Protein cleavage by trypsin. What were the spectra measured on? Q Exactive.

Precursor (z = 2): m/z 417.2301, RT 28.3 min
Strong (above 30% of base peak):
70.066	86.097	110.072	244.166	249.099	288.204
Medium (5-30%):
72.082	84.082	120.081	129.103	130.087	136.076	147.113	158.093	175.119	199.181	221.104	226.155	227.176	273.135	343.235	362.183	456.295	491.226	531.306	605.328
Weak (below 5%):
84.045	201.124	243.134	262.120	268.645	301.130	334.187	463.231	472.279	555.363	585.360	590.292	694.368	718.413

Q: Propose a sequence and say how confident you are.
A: (pyro)-QHLEVPK
Confidence: 99%

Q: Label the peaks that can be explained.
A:
86.097  imm. L/I
249.099  b2+
244.166  y2+
110.072  imm. H
70.066  imm. P
491.226  b4+
221.104  a2+
84.082  imm. K-NH3
129.103  y1-H2O+
362.183  b3+
147.113  y1+
72.082  imm. V
226.155  y2-H2O+
343.235  y3+
130.087  y1-NH3+
590.292  b5+
84.045  a1+
585.360  y5+
243.134  internal LE
472.279  y4+
334.187  a3+
463.231  a4+

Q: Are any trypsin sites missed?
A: None present.